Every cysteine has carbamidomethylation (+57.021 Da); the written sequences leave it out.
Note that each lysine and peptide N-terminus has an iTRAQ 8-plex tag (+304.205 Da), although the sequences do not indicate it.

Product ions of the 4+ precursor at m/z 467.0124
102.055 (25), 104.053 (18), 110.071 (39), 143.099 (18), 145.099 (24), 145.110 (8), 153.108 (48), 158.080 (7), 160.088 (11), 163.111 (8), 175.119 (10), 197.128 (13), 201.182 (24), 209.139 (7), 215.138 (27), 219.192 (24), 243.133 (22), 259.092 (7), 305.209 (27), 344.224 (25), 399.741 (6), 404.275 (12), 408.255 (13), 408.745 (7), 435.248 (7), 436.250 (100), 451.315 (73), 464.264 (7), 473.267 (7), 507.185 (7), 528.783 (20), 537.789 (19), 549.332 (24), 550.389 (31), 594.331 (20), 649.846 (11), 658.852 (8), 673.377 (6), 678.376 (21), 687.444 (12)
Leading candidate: MLEIEEEHVK
Posterior probability: 99%
PTMs: only the fixed ones | Formula: C68[13C]14H137N19[15N]2O25S | Monoisotopic mass: 1864.0226 Da | Explained intensity: 71% | Source protein: T-complex protein 1 subunit gamma (C7M84_004987, A0A3R7MH58) | Measured neutral mass: 1864.020 Da
Identified fragments: [(436.250, "b1"), (451.315, "y1"), (110.071, "immonium H"), (550.389, "y2"), (305.209, "tag ion"), (215.138, "internal-LE-CO"), (344.224, "y3++"), (102.055, "immonium E"), (549.332, "b2"), (243.133, "internal-LE"), (678.376, "b3"), (594.331, "y7++"), (528.783, "y6-H2O++"), (537.789, "y6++"), (104.053, "immonium M"), (408.255, "a1"), (687.444, "y3"), (649.846, "y8-H2O++"), (658.852, "y8++"), (473.267, "y5++"), (259.092, "internal-EE"), (464.264, "y5-H2O++"), (408.745, "y4++"), (399.741, "y4-H2O++")]

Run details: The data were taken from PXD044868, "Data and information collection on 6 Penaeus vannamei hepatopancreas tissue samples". The sample is from Penaeus vannamei. Experimental condition: material: hepatopancreas; treatment: white spot syndrome virus infection; time: 12 h post infection. The protein sample was treated with trypsin for digestion. Source instrument: Q Exactive HF.